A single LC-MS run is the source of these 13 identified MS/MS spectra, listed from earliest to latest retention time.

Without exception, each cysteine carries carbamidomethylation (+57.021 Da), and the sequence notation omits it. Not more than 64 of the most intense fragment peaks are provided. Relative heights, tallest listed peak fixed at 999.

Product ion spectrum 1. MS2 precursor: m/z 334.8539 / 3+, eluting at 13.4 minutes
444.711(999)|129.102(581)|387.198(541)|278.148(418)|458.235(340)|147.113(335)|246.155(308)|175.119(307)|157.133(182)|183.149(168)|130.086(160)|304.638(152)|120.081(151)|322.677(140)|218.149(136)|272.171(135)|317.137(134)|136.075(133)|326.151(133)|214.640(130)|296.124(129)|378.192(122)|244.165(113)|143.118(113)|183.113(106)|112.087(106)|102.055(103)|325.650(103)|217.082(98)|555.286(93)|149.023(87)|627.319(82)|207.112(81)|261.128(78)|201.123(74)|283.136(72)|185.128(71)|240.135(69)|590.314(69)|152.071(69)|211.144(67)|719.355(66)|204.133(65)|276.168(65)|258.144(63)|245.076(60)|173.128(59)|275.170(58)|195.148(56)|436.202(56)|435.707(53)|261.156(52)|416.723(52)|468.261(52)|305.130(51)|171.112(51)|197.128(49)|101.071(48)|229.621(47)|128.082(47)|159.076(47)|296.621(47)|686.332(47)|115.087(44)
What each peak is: 147.113 (y1 +K), 218.149 (y2 +A), 590.314 (y5 +KED), 719.355 (y6 +E), 416.723 (y7^2+ +L), 171.112 (b2 +VA), 129.102 (y1-H2O), 130.086 (y1-NH3), 201.123 (y2-NH3), 143.118 (a2), 102.055 (imm E)
Sequence: VALEKEDAK 90%

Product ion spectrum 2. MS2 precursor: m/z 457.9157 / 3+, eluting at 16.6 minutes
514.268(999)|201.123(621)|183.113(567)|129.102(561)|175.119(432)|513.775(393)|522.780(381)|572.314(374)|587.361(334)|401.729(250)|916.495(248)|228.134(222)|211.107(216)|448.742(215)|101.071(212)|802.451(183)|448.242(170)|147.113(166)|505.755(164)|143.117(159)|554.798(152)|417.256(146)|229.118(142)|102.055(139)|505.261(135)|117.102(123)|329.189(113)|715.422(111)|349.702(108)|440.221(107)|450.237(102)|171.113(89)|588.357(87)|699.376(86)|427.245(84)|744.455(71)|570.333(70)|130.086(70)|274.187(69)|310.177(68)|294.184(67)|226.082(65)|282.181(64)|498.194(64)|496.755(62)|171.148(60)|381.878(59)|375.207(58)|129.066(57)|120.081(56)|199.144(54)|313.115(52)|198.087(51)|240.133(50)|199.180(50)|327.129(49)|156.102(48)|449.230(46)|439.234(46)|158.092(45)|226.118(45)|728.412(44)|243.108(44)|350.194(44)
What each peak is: 175.119 (y1 +R), 417.256 (y3 +NK), 587.361 (y5 +GI), 294.184 (y5^2+), 715.422 (y6 +Q), 802.451 (y7 +S), 401.729 (y7^2+), 916.495 (y8 +N), 522.780 (y9^2+ +Q), 572.314 (y10^2+ +V), 381.878 (y10^3+), 229.118 (b2 +EV), 158.092 (y1-NH3), 570.333 (y5-NH3), 349.702 (y6-NH3^2+), 450.237 (y8-NH3^2+), 513.775 (y9-H2O^2+), 514.268 (y9-NH3^2+), 211.107 (b2-H2O), 310.177 (b3-H2O), 102.055 (a1), 201.123 (a2), 143.117 (int. GI-CO), 171.113 (int. GI), 171.148 (int. VV-CO), 199.144 (int. VV), 228.134 (int. VQ), 243.108 (int. QN), 101.071 (imm Q)
Sequence: EVVQNSQGINKR 99%

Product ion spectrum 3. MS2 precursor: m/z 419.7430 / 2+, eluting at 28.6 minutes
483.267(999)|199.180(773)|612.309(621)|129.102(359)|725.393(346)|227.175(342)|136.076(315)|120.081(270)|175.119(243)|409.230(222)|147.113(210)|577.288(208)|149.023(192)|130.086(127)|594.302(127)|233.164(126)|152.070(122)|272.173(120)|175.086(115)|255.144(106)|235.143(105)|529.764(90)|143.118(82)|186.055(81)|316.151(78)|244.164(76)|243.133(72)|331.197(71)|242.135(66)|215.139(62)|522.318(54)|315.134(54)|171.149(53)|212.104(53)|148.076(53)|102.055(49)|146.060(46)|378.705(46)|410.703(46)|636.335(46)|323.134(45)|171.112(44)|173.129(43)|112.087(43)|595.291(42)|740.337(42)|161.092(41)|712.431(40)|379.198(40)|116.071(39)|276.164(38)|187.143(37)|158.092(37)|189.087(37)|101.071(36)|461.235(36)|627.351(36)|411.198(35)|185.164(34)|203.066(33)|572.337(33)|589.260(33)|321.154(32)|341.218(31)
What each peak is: 175.119 (y1 +R), 272.173 (y2 +P), 483.267 (y4 +PN), 242.135 (y4^2+), 612.309 (y5 +E), 725.393 (y6 +L), 227.175 (b2 +IL), 158.092 (y1-NH3), 255.144 (y2-NH3), 594.302 (y5-H2O), 199.180 (a2), 212.104 (int. PN), 215.139 (int. LE-CO), 243.133 (int. LE), 102.055 (imm E), 112.087 (imm R-NH3)
Sequence: ILEPNPR 99%

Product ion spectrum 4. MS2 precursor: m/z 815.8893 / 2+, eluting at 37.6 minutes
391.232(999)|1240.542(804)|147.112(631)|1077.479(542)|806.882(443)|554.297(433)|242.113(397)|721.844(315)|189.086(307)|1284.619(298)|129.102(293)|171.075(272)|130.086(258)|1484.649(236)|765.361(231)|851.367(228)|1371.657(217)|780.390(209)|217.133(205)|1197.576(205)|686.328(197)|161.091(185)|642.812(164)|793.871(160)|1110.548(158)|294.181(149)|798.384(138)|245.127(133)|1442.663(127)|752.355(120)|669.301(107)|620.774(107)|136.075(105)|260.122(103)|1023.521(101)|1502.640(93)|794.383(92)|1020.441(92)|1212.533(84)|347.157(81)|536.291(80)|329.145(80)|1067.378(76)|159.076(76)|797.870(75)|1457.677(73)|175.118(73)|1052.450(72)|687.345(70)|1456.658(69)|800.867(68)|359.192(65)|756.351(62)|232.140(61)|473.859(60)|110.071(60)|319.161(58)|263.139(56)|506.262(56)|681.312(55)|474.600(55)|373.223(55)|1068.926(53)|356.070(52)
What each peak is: 147.112 (y1 +K), 294.181 (y2 +F), 391.232 (y3 +P), 554.297 (y4 +Y), 780.390 (y6 +PE), 1023.521 (y8 +SR), 1110.548 (y9 +S), 1197.576 (y10 +S), 1284.619 (y11 +S), 642.812 (y11^2+), 1371.657 (y12 +S), 686.328 (y12^2+), 721.844 (y13^2+ +A), 765.361 (y14^2+ +S), 189.086 (b2 +TS), 260.122 (b3 +A), 347.157 (b4 +S), 1077.479 (b11), 1240.542 (b12 +Y), 620.774 (b12^2+), 669.301 (b13^2+ +P), 1484.649 (b14 +F), 129.102 (y1-H2O), 130.086 (y1-NH3), 373.223 (y3-H2O), 756.351 (y14-H2O^2+), 171.075 (b2-H2O), 242.113 (b3-H2O), 329.145 (b4-H2O), 161.091 (a2), 319.161 (a4), 1456.658 (a14), 806.882 (prec-H2O^2+), 159.076 (int. SA), 217.133 (int. PF-CO), 245.127 (int. PF), 136.075 (imm Y)
Sequence: TSASSSSSRPEYPFK 99%

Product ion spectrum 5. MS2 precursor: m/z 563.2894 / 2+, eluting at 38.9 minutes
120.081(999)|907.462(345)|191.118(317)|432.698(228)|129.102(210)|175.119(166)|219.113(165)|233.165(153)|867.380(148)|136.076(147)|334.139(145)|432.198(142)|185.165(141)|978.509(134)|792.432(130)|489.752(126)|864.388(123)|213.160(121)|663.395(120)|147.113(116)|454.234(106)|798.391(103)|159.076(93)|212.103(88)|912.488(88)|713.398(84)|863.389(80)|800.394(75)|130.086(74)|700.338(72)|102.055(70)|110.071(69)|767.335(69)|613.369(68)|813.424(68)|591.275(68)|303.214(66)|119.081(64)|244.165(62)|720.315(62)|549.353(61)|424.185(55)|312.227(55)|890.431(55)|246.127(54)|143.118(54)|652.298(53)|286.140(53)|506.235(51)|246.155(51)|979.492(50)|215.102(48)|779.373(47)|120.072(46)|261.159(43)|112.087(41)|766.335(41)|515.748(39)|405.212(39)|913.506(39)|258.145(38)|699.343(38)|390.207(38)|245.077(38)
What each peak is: 147.113 (y1 +K), 303.214 (y2 +R), 549.353 (y4 +FV), 663.395 (y5 +N), 792.432 (y6 +E), 907.462 (y7 +D), 454.234 (y7^2+), 978.509 (y8 +A), 489.752 (y8^2+), 219.113 (b2 +FA), 334.139 (b3 +D), 129.102 (y1-H2O), 130.086 (y1-NH3), 890.431 (y7-NH3), 191.118 (a2), 245.077 (int. DE), 102.055 (imm E), 112.087 (imm R-NH3), 120.081 (imm F)
Sequence: FADENFVRK 99%

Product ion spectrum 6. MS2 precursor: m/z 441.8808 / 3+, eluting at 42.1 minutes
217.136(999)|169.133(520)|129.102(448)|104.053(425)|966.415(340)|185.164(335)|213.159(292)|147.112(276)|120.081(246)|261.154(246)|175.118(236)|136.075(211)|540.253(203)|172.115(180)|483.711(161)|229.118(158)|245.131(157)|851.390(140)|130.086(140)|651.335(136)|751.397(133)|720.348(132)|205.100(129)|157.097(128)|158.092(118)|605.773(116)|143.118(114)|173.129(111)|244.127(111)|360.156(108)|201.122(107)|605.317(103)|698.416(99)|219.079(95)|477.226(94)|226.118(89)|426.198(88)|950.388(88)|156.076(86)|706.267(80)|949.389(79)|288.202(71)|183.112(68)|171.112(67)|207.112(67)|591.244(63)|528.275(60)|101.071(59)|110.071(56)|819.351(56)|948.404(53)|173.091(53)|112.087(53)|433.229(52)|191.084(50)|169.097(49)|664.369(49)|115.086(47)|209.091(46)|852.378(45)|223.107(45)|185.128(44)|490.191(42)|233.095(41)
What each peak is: 147.112 (y1 +K), 261.154 (y2 +N), 477.226 (y4 +TD), 605.317 (y5 +K), 720.348 (y6 +D), 851.390 (y7 +M), 426.198 (y7^2+), 966.415 (y8 +D), 483.711 (y8^2+), 540.253 (y9^2+ +I), 605.773 (y10^2+ +M), 245.131 (b2 +IM), 129.102 (y1-H2O), 130.086 (y1-NH3), 244.127 (y2-NH3), 948.404 (y8-H2O), 949.389 (y8-NH3), 217.136 (a2), 201.122 (int. ID-CO), 229.118 (int. ID), 360.156 (int. MID), 490.191 (int. DMDK), 104.053 (imm M), 950.388 (y8-NH3 13C)
Sequence: IMIDMDKTDNK 99%

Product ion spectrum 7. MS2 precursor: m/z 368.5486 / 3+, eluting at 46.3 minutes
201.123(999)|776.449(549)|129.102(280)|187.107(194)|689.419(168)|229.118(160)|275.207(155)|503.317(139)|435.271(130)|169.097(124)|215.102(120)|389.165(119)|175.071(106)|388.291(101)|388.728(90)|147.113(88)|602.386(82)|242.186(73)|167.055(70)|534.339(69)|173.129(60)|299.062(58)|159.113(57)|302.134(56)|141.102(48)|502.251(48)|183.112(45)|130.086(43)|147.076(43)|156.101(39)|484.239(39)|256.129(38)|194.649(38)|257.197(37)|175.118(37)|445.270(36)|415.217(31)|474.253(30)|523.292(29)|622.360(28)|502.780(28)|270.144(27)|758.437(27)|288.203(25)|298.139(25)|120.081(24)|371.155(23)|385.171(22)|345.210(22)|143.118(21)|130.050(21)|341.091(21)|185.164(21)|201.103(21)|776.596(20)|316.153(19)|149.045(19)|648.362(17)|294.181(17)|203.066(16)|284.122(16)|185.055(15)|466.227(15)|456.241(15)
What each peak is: 147.113 (y1 +K), 275.207 (y2 +K), 388.291 (y3 +L), 194.649 (y3^2+), 503.317 (y4 +D), 602.386 (y5 +V), 689.419 (y6 +S), 345.210 (y6^2+), 776.449 (y7 +S), 388.728 (y7^2+), 445.270 (y8^2+ +I), 502.780 (y9^2+ +D), 215.102 (b2 +VD), 415.217 (b4 +IS), 502.251 (b5 +S), 129.102 (y1-H2O), 130.086 (y1-NH3), 257.197 (y2-H2O), 758.437 (y7-H2O), 484.239 (b5-H2O), 187.107 (a2), 474.253 (a5), 284.122 (int. SVD-H2O), 302.134 (int. SVD), 389.165 (int. SSVD)
Sequence: VDISSVDLKK 99%

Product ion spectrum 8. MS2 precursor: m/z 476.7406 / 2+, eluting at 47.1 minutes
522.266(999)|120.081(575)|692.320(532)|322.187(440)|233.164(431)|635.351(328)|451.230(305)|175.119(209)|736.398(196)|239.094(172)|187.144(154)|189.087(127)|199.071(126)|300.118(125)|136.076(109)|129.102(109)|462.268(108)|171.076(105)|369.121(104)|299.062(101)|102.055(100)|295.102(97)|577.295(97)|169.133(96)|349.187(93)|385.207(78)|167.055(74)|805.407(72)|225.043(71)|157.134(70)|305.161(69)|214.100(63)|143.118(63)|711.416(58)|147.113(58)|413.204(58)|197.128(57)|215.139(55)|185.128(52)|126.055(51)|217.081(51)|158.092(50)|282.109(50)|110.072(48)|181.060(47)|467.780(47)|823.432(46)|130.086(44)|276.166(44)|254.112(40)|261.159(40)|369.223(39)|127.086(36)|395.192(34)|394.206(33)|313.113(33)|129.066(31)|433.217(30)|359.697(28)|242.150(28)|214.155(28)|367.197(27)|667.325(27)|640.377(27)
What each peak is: 175.119 (y1 +R), 322.187 (y2 +F), 451.230 (y3 +E), 522.266 (y4 +A), 635.351 (y5 +L), 736.398 (y6 +T), 823.432 (y7 +S), 217.081 (b2 +ES), 158.092 (y1-NH3), 305.161 (y2-NH3), 433.217 (y3-H2O), 359.697 (y6-H2O^2+), 199.071 (b2-H2O), 300.118 (b3-H2O), 413.204 (b4-H2O), 102.055 (a1), 189.087 (a2), 157.134 (int. LA-CO), 185.128 (int. LA), 187.144 (int. TL-CO), 197.128 (int. TL-H2O), 215.139 (int. TL), 120.081 (imm F)
Sequence: ESTLAEFR 99%

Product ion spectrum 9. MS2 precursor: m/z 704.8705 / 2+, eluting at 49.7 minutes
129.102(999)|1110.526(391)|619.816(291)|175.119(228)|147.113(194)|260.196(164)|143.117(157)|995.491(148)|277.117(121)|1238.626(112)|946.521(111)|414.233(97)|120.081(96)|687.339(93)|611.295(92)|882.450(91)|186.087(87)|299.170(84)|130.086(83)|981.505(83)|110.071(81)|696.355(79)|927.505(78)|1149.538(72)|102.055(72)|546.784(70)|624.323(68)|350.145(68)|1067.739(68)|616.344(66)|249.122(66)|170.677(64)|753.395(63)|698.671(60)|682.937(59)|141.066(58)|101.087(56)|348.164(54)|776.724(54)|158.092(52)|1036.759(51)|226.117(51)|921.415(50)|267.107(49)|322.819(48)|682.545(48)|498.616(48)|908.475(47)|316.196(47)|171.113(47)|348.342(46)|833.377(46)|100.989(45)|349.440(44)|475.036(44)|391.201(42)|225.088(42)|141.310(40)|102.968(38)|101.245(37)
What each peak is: 147.113 (y1 +K), 260.196 (y2 +L), 908.475 (y7), 995.491 (y8 +S), 1110.526 (y9 +D), 1238.626 (y10 +K), 619.816 (y10^2+), 171.113 (b2 +GL), 414.233 (b4 +KD), 1149.538 (b10), 129.102 (y1-H2O), 130.086 (y1-NH3), 611.295 (y10-NH3^2+), 143.117 (a2), 696.355 (prec-NH3^2+), 102.055 (imm E)
Sequence: GLKDSEYQVELK 99%

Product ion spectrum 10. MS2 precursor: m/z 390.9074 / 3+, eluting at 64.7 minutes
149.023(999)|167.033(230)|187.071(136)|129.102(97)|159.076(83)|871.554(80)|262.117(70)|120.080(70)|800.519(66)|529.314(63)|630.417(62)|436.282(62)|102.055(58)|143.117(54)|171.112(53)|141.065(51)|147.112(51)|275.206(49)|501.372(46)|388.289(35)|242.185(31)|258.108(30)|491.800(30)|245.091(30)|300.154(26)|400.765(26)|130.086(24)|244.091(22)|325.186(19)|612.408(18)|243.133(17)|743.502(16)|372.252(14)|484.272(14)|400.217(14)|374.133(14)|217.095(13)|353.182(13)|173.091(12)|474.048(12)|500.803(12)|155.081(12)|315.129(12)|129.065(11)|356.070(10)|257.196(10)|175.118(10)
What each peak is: 147.112 (y1 +K), 275.206 (y2 +K), 388.289 (y3 +L), 501.372 (y4 +L), 630.417 (y5 +E), 743.502 (y6 +L), 372.252 (y6^2+), 800.519 (y7 +G), 400.765 (y7^2+), 871.554 (y8 +A), 436.282 (y8^2+), 500.803 (y9^2+ +E), 529.314 (y10^2+ +G), 171.112 (b2 +LG), 300.154 (b3 +E), 129.102 (y1-H2O), 130.086 (y1-NH3), 257.196 (y2-H2O), 612.408 (y5-H2O), 491.800 (y9-H2O^2+), 353.182 (b4-H2O), 143.117 (a2), 258.108 (int. GEA), 315.129 (int. GEAG), 102.055 (imm E)
Sequence: LGEAGLELLKK 99%

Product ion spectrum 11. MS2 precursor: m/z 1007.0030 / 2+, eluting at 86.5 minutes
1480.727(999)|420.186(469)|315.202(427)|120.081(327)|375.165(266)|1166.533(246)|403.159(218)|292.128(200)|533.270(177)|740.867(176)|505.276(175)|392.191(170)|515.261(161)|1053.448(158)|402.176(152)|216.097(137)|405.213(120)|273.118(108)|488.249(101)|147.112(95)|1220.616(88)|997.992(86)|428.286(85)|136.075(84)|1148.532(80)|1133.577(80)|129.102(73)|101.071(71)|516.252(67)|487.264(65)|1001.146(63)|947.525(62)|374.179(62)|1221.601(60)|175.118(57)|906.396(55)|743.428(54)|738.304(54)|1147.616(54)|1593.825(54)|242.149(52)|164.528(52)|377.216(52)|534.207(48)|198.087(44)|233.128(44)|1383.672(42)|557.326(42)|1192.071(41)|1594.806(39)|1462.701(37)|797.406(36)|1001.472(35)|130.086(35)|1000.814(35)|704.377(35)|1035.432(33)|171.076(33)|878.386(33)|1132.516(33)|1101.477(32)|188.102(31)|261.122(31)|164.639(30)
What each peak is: 147.112 (y1 +K), 315.202 (y3 +PA), 428.286 (y4 +I), 557.326 (y5 +E), 743.428 (y7 +SV), 947.525 (y9 +GF), 1133.577 (y11 +GE), 1220.616 (y12 +S), 1383.672 (y13 +Y), 1480.727 (y14 +P), 740.867 (y14^2+), 1593.825 (y15 +I), 797.406 (y15^2+), 216.097 (b2 +QS), 273.118 (b3 +G), 420.186 (b4 +F), 533.270 (b5 +I), 129.102 (y1-H2O), 130.086 (y1-NH3), 198.087 (b2-H2O), 402.176 (b4-H2O), 403.159 (b4-NH3), 515.261 (b5-H2O), 101.071 (a1), 188.102 (a2), 392.191 (a4), 505.276 (a5), 997.992 (prec-H2O^2+), 233.128 (int. PY-CO), 261.122 (int. PY), 292.128 (int. SGF), 405.213 (int. SGFI), 120.081 (imm F), 136.075 (imm Y)
Sequence: QSGFIPYSGEGFSVEIPAK 99%

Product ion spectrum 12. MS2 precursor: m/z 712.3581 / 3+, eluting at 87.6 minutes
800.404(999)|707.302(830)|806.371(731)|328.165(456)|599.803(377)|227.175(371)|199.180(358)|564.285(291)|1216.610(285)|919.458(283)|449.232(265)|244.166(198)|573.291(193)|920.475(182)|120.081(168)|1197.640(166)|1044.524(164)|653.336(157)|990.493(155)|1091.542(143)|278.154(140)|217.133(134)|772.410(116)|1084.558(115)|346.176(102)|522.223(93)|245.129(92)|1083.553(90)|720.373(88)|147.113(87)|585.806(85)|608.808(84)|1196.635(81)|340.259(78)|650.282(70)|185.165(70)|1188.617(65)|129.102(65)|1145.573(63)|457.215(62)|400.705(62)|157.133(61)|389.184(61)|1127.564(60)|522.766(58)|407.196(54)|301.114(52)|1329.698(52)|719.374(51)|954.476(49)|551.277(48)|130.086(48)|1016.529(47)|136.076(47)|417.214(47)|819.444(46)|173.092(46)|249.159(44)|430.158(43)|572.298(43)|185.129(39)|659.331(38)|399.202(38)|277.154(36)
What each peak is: 147.113 (y1 +K), 278.154 (y2 +M), 407.196 (y3 +E), 522.223 (y4 +D), 650.282 (y5 +Q), 707.302 (y6 +G), 806.371 (y7 +V), 919.458 (y8 +I), 990.493 (y9 +A), 1091.542 (y10 +T), 301.114 (b3 +DNA), 457.215 (b4 +R), 653.336 (b6 +PV), 800.404 (b7 +F), 400.705 (b7^2+), 449.232 (b8^2+ +P), 1044.524 (b9 +F), 522.766 (b9^2+), 1145.573 (b10 +T), 573.291 (b10^2+), 1216.610 (b11 +A), 608.808 (b11^2+), 1329.698 (b12 +I), 129.102 (y1-H2O), 130.086 (y1-NH3), 389.184 (y3-H2O), 659.331 (y12-H2O^2+), 1127.564 (b10-H2O), 564.285 (b10-H2O^2+), 599.803 (b11-H2O^2+), 772.410 (a7), 1016.529 (a9), 1188.617 (a11), 157.133 (int. AI-CO), 173.092 (int. TA), 185.129 (int. AI), 217.133 (int. FP-CO), 245.129 (int. FP), 328.165 (int. PFT-H2O), 346.176 (int. PFT), 417.214 (int. PFTA), 430.158 (int. GQDE), 120.081 (imm F)
Sequence: DNARPVFPFTAIVGQDEMK 99%

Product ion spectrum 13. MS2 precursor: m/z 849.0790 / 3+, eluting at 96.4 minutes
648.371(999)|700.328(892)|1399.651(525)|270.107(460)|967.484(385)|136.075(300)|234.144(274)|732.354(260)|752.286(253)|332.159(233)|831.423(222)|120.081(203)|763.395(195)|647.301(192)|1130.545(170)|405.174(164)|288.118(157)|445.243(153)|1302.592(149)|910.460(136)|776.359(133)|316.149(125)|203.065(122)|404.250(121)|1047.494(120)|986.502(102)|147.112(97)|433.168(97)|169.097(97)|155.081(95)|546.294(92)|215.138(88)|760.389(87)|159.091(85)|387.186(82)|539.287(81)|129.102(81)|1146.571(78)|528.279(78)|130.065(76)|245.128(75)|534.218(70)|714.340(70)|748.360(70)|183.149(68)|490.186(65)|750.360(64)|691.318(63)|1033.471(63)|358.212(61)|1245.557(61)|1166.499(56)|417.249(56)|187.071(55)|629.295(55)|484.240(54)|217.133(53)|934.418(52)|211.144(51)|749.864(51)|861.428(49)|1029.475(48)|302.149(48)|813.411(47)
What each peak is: 147.112 (y1 +K), 234.144 (y2 +S), 404.250 (y4 +GL), 648.371 (y6 +PF), 763.395 (y7 +D), 910.460 (y8 +F), 967.484 (y9 +G), 1130.545 (y10 +Y), 1302.592 (y12 +GD), 1399.651 (y13 +P), 700.328 (y13^2+), 749.864 (y14^2+ +V), 203.065 (b2 +SD), 316.149 (b3 +I), 484.240 (b5 +PA), 647.301 (b6 +Y), 760.389 (b7 +L), 861.428 (b8 +T), 1047.494 (b10 +GE), 1146.571 (b11 +V), 129.102 (y1-H2O), 691.318 (y13-H2O^2+), 629.295 (b6-H2O), 1029.475 (b10-H2O), 155.081 (int. PG), 169.097 (int. PA), 183.149 (int. IP-CO), 187.071 (int. GE), 211.144 (int. IP), 215.138 (int. LT), 217.133 (int. PF-CO), 245.128 (int. PF), 270.107 (int. PGD), 288.118 (int. TGE), 302.149 (int. PFG), 332.159 (int. PAY), 387.186 (int. TGEV), 433.168 (int. PGDY), 445.243 (int. IPAY), 120.081 (imm F), 136.075 (imm Y), 750.360 (y14^2+ 13C)
Sequence: SDIPAYLTGEVPGDYGFDPFGLSK 99%

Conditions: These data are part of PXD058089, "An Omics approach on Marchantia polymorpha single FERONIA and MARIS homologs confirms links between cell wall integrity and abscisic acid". The analysed material came from Marchantia polymorpha. Experimental condition: run type: fraction series; material: thallus with rhizoids; pooled conditions: Tak-1, Tak-2, Mpfer-1, Mpmri-1; extract: strong cation exchange fractionation; fraction: SCX fraction 7. Peptides were produced with trypsin as the protease. Data were collected with HCD fragmentation on Q Exactive Plus.